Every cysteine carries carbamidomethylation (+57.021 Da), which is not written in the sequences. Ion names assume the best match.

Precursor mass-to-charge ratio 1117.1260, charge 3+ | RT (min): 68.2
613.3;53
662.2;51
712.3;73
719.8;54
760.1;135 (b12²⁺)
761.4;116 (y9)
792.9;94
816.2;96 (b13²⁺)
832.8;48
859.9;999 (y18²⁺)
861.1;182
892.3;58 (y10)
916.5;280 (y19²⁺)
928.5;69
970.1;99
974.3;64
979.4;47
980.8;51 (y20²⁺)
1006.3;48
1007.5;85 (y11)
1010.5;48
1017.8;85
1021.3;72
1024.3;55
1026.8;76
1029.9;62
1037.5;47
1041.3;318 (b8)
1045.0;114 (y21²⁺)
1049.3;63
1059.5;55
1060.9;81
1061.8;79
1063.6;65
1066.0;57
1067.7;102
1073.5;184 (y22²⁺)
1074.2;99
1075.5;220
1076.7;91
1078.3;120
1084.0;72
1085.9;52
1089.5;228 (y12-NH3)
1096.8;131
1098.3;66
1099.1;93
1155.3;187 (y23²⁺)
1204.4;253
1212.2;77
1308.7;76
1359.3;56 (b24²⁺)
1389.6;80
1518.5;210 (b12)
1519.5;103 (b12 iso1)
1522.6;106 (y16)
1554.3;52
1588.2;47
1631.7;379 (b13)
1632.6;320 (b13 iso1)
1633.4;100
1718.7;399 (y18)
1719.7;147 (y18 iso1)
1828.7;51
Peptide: [Acetyl]-MEDEEHEVYGQEIPVDGEDVDMGAGGDDAAK
Chance of being right: 90%
Modified residues: acetylation on the N-terminus
Formula: C137H205N35O59S2
Precursor mass error: +0.1 ppm
Share of listed intensity explained: 57%
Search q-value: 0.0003
Measured neutral mass: 3348.356 Da
Stretches of unproven order: M1-V8, P14-V15, D16-V20, G23-A24, G25-K31

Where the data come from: The protease here was trypsin. The technique used to fragment the peptides was CID. Low-resolution MS/MS; allow 0.5 m/z on fragment masses.